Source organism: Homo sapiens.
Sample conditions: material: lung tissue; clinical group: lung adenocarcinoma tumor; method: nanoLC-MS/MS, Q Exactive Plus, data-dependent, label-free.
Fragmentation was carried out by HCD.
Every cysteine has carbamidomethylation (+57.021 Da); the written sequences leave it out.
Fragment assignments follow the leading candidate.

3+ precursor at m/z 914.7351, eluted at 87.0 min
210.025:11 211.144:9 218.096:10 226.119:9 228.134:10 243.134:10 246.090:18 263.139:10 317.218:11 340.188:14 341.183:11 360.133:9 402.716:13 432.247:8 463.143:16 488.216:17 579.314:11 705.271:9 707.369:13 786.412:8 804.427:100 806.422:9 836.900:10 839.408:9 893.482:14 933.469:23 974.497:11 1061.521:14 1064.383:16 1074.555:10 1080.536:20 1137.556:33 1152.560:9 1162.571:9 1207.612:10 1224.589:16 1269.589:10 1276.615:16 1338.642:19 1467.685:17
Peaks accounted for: 317.218 y3, 432.247 y4, 579.314 y5, 707.369 y7, 804.427 y8, 402.716 y8++, 933.469 y9, 1080.536 y10, 1137.556 y11, 1224.589 y12, 1338.642 y13, 1467.685 y14, 839.408 y16++, 786.412 y8-H2O, 211.144 int PL, 226.119 int PGA, 243.134 int IE, 340.188 int PLE, 488.216 int PGAFD
Interpretation: (+42.01)-MNCIEM(+15.99)GGNPLENSGFEPGAFDGLK 0.70; (+42.01)-M(+15.99)NCIEMGGNPLENSGFEPGAFDGLK 0.30
Protein match: Biglycan (BGN, P21810)
Neutral mass: 2741.183 Da